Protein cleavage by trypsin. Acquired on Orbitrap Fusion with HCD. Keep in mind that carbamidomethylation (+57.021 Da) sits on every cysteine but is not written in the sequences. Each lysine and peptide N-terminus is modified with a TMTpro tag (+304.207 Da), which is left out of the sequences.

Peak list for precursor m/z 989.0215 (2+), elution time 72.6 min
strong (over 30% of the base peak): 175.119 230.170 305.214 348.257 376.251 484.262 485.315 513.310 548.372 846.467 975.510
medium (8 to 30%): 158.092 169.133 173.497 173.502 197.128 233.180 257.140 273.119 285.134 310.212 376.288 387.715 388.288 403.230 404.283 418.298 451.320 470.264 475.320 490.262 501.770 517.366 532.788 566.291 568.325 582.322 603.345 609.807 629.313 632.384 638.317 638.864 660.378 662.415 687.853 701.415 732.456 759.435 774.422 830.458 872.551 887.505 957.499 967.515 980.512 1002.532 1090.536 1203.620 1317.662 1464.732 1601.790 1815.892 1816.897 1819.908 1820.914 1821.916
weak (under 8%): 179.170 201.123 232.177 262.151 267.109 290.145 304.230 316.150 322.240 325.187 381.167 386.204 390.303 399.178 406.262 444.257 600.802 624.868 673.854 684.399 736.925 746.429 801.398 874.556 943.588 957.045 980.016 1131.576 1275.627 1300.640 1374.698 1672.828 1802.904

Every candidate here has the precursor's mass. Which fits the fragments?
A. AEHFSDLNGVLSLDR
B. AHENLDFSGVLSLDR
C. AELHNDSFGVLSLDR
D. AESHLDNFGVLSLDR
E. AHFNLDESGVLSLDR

The answer is AHFNLDESGVLSLDR, option E. A count of matched b and y ions gives 15 for A, 20 for B, 15 for C, 16 for D and 27 for E.

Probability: 99%
Annotated peaks: 158.092 = y1-NH3+, 175.119 = y1+, 201.123 = int(LS), 257.140 = int(HF-CO), 273.119 = y2-NH3+, 285.134 = int(HF), 290.145 = y2+, 305.214 = whole tag, 316.150 = int(SLD), 348.257 = a1+, 376.251 = b1+, 386.204 = y3-NH3+, 399.178 = int(HFN), 403.230 = y3+, 485.315 = a2+, 490.262 = y4+, 513.310 = b2+, 566.291 = b7++, 600.802 = b8-H2O++, 603.345 = y5+, 609.807 = b8++, 629.313 = b9-H2O++, 632.384 = a3+, 638.317 = b9++, 660.378 = b3+, 684.399 = y6-H2O+, 687.853 = b10++, 746.429 = a4+, 759.435 = y7+, 774.422 = b4+, 801.398 = y14++, 846.467 = y8+, 887.505 = b5+, 957.499 = y9-H2O+, 975.510 = y9+, 980.016 = parent-H2O++, 980.512 = parent-NH3++, 1002.532 = b6+, 1090.536 = y10+, 1131.576 = b7+, 1203.620 = y11+, 1275.627 = b9+, 1300.640 = y12-NH3+, 1317.662 = y12+, 1374.698 = b10+, 1464.732 = y13+, 1601.790 = y14+